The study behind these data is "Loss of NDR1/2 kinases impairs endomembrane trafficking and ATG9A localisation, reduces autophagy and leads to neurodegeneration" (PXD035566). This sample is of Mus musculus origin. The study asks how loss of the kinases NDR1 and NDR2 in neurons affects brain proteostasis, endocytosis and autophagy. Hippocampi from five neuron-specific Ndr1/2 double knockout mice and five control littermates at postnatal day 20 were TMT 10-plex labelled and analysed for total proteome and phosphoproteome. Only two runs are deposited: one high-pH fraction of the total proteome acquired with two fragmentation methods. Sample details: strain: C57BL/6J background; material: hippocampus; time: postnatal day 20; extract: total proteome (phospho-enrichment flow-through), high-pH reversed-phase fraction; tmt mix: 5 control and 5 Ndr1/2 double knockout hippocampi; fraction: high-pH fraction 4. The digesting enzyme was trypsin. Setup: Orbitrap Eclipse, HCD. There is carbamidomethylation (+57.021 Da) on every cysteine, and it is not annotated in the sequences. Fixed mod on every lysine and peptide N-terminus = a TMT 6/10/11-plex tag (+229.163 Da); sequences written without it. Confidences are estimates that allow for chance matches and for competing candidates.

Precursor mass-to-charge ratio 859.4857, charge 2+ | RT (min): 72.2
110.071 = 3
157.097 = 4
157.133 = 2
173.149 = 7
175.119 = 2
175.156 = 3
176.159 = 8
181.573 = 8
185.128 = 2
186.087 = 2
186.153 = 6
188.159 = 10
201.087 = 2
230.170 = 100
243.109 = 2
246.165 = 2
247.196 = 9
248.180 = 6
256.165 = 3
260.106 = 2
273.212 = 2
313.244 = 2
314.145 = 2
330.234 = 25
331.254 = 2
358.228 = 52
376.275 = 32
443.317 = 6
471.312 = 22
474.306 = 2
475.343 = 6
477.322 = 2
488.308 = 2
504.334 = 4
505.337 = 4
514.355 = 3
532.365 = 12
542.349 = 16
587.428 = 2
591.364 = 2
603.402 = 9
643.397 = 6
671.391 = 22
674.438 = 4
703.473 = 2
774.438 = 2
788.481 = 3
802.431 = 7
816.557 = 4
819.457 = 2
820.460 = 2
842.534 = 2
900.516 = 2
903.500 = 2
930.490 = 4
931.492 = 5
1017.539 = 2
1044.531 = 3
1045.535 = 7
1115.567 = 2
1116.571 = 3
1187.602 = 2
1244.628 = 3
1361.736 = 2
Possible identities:
#1 QLAEMQNAAGVK 99%
Modifications: only the fixed ones
Molecular formula: C68[13C]8H130N18[15N]2O22S
Precursor error: -1.7 ppm
Share of listed intensity explained: 73%
Cleavages seen: 11 of 11
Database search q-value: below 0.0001
Precursor neutral mass: 1716.957 Da
Stretches of unproven order: none
Labelled peaks: intact tag (230.170) | b1 (358.228) | y1 (376.275) | a1 (330.234) | b4 (671.391) | b2 (471.312) | b3 (542.349) | y3 (532.365) | y4 (603.402) | b5 (802.431) | y2 (475.343) | a4 (643.397) | a2 (443.317) | int(GV) (157.097) | b6 (930.490) | y5 (674.438) | a3 (514.355) | b7 (1044.531) | y6 (788.481) | int(MQ) (260.106) | int(LA) (185.128) | int(QNA) (314.145) | int(QN) (243.109) | int(AE) (201.087) | b8 (1115.567) | a5 (774.438) | int(NA) (186.087) | int(LA-CO) (157.133)